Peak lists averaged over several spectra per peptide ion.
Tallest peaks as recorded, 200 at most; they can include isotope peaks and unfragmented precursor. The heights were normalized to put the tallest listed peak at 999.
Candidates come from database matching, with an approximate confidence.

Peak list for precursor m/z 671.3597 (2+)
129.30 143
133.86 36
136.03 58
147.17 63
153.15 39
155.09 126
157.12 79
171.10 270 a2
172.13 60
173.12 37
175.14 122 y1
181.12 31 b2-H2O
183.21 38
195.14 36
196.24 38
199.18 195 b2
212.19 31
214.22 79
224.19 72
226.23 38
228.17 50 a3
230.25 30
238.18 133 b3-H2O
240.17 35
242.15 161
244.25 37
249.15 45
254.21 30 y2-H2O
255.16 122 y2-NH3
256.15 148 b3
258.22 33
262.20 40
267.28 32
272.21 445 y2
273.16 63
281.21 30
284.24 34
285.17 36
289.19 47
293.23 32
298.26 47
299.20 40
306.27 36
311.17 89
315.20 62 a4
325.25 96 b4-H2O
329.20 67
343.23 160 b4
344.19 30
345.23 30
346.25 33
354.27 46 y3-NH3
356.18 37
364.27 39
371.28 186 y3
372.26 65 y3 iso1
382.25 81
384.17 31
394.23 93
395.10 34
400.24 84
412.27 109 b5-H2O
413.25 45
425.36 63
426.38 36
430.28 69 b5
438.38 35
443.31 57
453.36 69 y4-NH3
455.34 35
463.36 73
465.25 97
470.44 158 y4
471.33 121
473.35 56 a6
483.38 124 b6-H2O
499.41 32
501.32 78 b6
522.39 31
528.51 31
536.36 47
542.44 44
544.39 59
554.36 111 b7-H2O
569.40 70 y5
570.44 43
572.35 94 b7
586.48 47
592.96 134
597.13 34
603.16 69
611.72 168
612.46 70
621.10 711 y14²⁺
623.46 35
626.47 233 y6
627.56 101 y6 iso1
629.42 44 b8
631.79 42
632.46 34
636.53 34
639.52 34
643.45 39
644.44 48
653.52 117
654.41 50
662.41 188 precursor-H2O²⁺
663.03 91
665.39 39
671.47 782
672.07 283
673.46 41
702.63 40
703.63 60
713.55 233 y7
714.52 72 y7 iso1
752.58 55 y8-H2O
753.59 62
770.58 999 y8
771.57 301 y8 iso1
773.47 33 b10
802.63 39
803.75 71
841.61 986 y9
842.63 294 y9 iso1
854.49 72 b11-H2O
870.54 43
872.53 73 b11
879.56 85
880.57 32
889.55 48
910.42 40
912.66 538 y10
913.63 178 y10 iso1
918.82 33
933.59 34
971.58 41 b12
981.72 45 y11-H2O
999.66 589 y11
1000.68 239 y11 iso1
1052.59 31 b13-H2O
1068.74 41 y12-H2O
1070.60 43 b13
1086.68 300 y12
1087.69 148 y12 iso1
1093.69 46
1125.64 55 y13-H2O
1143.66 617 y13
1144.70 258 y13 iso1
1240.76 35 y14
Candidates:
* TPGSSAAGSGVVVPR (prob. 99%)
Modifications: none | Elemental formula: C56H96N18O20 | Calculated monoisotopic mass: 1340.7048 Da | Backbone bonds with an ion: 14 of 14

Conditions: Sample source (organism): Zea mays. Note that fragmentation was by HCD. Expect fragment mass errors of up to 0.5 m/z.